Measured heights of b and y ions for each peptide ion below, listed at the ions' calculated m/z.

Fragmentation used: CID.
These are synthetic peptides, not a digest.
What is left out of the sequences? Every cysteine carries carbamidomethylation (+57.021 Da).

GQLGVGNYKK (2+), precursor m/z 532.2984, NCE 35
186.087/36 (b2);
275.208/3 (y2);
299.171/15 (b3);
305.171/1 (y5^2);
354.706/1 (y6^2);
356.193/4 (b4);
383.216/3 (y7^2);
438.271/16 (y3);
439.758/69 (y8^2);
455.261/11 (b5);
459.246/1 (b9^2);
503.788/4 (y9^2);
512.283/1 (b6);
552.314/4 (y4);
609.336/66 (y5);
626.326/1 (b7);
708.404/18 (y6);
765.425/100 (y7);
789.389/4 (b8);
878.509/55 (y8);
917.484/6 (b9)

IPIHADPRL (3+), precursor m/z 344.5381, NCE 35
132.102/1 (y1);
193.132/1 (y3^2);
211.144/2 (b2);
231.147/1 (b4^2);
266.666/1 (b5^2);
286.164/1 (y5^2);
288.203/1 (y2);
324.179/9 (b6^2);
324.228/9 (b3);
354.693/4 (y6^2);
372.706/1 (b7^2);
385.256/32 (y3);
411.235/7 (y7^2);
450.756/3 (b8^2);
459.761/100 (y8^2);
500.283/1 (y4);
532.324/1 (b5);
571.320/1 (y5);
647.351/1 (b6);
708.379/1 (y6)

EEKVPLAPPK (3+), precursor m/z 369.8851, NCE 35
147.113/1 (y1);
171.113/13 (y3^2);
206.631/18 (y4^2);
244.166/3 (y2);
259.092/1 (b2);
263.173/1 (y5^2);
292.158/3 (b5^2);
311.700/34 (y6^2);
341.218/100 (y3);
348.700/3 (b6^2);
361.234/4 (y7^2);
384.219/3 (b7^2);
387.187/1 (b3);
412.255/72 (y4);
425.281/2 (y8^2);
432.745/1 (b8^2);
486.256/1 (b4);
489.803/1 (y9^2);
525.340/6 (y5);
583.309/1 (b5);
622.392/2 (y6);
696.393/1 (b6);
767.430/1 (b7)

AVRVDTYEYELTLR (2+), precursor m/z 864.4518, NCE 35
288.203/5 (y2);
327.214/13 (b3);
389.251/5 (y3);
403.214/2 (b7^2);
426.282/3 (b4);
462.245/5 (y7^2);
467.735/3 (b8^2);
502.335/34 (y4);
541.309/69 (b5);
549.267/4 (b9^2);
594.301/5 (y9^2);
613.788/3 (b10^2);
631.377/11 (y5);
642.357/13 (b6);
651.814/4 (y10^2);
670.330/3 (b11^2);
701.348/4 (y11^2);
720.854/5 (b12^2);
777.396/8 (b13^2);
779.399/14 (y12^2);
794.441/34 (y6);
805.420/16 (b7);
923.483/16 (y7);
934.463/36 (b8);
1086.547/23 (y8);
1097.526/8 (b9);
1187.594/100 (y9);
1226.569/37 (b10);
1302.621/22 (y10);
1339.653/10 (b11);
1401.690/15 (y11);
1440.701/11 (b12);
1553.785/17 (b13)